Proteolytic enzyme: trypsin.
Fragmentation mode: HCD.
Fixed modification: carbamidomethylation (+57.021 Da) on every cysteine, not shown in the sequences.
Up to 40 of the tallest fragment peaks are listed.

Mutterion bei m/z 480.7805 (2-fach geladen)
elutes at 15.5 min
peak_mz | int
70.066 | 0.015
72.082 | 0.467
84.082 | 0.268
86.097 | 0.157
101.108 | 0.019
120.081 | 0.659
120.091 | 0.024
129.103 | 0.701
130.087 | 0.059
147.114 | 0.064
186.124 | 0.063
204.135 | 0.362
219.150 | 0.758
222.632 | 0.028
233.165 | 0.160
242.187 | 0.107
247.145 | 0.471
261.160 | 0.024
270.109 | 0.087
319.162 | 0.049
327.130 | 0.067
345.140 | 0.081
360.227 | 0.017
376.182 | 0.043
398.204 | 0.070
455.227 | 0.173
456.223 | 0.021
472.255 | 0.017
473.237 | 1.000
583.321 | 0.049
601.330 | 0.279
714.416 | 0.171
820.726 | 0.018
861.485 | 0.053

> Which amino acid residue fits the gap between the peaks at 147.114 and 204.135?
Taking the difference yields 57.021, in agreement with glycine (G), residue mass 57.021.

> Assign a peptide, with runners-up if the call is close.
{"VFIKPGS[Formyl]GK": "fairly confident, 90%"}

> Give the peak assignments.
mz,ion
147.114,y1
204.135,y2
319.162,y3
376.182,y4
473.237,y5
601.330,y6
714.416,y7
861.485,y8
247.145,b2
360.227,b3
129.103,y1-H2O
130.087,y1-NH3
186.124,y2-H2O
455.227,y5-H2O
583.321,y6-H2O
219.150,a2
233.165,int FI-CO
242.187,int IK
261.160,int FI
270.109,int PGS[Formyl]
327.130,int PGS[Formyl]G
398.204,int KPGS[Formyl]
70.066,immonium P
72.082,immonium V
84.082,immonium K-NH3
86.097,immonium L/I
101.108,immonium K
120.081,immonium F